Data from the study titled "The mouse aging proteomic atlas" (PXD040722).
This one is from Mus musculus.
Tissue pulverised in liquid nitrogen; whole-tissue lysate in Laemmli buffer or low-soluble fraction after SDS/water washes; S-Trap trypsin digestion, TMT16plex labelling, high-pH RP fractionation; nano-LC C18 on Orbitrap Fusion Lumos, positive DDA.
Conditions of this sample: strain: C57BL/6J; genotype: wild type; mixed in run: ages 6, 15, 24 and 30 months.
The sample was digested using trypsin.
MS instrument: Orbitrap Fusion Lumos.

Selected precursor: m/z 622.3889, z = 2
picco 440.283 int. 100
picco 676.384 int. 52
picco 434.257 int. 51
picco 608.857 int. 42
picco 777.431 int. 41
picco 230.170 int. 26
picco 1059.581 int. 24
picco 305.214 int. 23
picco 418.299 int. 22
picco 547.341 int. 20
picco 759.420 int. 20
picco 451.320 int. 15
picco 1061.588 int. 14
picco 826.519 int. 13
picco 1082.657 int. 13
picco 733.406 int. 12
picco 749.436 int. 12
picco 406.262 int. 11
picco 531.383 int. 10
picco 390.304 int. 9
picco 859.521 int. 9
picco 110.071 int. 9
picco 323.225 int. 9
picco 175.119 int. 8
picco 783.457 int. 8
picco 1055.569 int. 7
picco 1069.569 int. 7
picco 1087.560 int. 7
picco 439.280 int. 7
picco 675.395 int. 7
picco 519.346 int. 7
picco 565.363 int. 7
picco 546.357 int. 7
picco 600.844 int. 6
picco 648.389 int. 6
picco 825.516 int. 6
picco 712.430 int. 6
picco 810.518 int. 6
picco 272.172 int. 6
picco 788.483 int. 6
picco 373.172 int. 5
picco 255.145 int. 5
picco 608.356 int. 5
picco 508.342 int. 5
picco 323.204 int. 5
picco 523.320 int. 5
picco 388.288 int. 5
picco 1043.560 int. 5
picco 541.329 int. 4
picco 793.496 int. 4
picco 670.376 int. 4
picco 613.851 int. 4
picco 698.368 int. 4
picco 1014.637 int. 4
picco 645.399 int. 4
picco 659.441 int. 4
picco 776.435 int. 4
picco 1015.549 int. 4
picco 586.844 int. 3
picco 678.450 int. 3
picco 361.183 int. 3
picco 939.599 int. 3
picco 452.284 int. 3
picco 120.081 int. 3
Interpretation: [TMTpro]-ELQLALPR
Posterior probability: 90%
Also possible: [TMTpro]-EIQLAIPR (confidence 10%)
These differ only by I and L, which have the same mass.
Modifications: a TMTpro tag on the N-terminus
Elemental formula: C50[13C]7H99N13[15N]2O15
Calculated monoisotopic mass: 1242.7621 Da
Mass error: +1.0 ppm
Matched intensity: 21%
Backbone bonds with an ion: 7 of 7
Measured neutral mass: 1242.763 Da
Stretches of unproven order: none
Peak labels, assuming the first:
| m/z | ion |
|---|---|
| 175.119 | y1 |
| 272.172 | y2 |
| 810.518 | y7 |
| 434.257 | b1 |
| 547.341 | b2 |
| 675.395 | b3 |
| 788.483 | b4 |
| 859.521 | b5 |
| 255.145 | y2-NH3 |
| 793.496 | y7-NH3 |
| 406.262 | a1 |
| 519.346 | a2 |
| 305.214 | whole tag |